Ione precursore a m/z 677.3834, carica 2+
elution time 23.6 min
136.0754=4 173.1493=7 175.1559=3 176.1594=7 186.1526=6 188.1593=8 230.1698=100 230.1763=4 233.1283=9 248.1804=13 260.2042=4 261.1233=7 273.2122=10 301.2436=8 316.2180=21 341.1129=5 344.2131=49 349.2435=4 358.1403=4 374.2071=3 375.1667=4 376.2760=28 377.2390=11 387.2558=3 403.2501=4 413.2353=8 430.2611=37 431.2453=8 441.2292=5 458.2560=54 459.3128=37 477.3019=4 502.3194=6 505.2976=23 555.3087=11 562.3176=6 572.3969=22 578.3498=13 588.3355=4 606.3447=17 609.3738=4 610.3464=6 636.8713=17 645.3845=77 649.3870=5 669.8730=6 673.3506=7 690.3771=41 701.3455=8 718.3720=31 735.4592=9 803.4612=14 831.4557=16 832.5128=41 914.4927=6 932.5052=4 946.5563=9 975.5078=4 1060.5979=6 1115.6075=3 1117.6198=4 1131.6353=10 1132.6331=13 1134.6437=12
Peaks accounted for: 136.0754 = imm(Y), 230.1698 = intact tag, 316.2180 = a1, 344.2131 = b1, 374.2071 = int PYL, 375.1667 = int NPY, 376.2760 = y1, 430.2611 = a2, 441.2292 = b2-17, 458.2560 = b2, 459.3128 = y2-64, 505.2976 = y2-18, 555.3087 = b3, 572.3969 = y3-64, 645.3845 = p-64(2+), 690.3771 = a4, 701.3455 = b4-17, 718.3720 = b4, 735.4592 = y4-64, 803.4612 = a5, 831.4557 = b5, 832.5128 = y5-64, 914.4927 = b6-64, 946.5563 = y6-64
Peptide call: (+229.16)-NNPYLM(+15.99)K(+229.16) (prob. 0.99)
PTMs: a TMT 6/10/11-plex tag on the N-terminus, oxidation on M6 and a TMT 6/10/11-plex tag on K7 | Theoretical neutral mass: 1352.7528 Da | Intensity explained: 70% | Cleavages seen: 6 of 6 | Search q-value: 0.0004 | Neutral mass: 1352.752 Da

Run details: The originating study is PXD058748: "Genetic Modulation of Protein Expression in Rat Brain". The origin of the sample is Rattus norvegicus. Sample details: material: whole brain. Digest: trypsin. Fragmentation: HCD; instrument: Orbitrap Fusion.